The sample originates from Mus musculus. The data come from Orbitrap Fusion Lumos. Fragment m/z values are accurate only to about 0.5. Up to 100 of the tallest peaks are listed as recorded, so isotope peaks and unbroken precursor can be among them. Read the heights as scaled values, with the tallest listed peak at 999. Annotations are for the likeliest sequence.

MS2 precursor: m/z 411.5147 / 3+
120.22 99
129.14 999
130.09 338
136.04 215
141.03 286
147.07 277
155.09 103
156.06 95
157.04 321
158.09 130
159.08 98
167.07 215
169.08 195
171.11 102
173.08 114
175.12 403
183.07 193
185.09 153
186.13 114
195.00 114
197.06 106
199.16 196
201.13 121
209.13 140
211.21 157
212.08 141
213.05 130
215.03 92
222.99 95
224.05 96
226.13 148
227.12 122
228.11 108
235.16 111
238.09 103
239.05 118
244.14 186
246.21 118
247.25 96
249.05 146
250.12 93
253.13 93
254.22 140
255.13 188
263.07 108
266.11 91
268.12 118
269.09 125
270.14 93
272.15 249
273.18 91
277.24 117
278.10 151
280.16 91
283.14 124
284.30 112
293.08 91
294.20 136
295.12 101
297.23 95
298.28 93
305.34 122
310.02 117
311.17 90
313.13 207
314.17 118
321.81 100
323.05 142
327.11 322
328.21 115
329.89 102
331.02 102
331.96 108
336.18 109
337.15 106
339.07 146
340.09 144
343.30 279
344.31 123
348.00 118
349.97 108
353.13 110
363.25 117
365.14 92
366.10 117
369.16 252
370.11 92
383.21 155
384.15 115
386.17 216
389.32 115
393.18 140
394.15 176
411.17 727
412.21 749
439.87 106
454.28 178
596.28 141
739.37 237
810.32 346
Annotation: 175.12 is y1+ +R, 272.15 is y2+ +P, 343.30 is y3+ +A, 157.04 is b2+ +GV, 129.14 is a2+
Possible identities: {"GVAPADS[Phospho]PDAPR": 0.90}
Formula: C48H78N15O21P
Monoisotopic mass: 1231.5234 Da
Precursor mass error: -0.9 ppm
Share of listed intensity explained: 14%
Bond coverage: 4 of 11
Protein match: Ankyrin repeat and IBR domain-containing protein 1 (Ankib1, Q6ZPS6)
Taxon: Mus musculus
Stretches of unproven order: G1-V2, A3-D9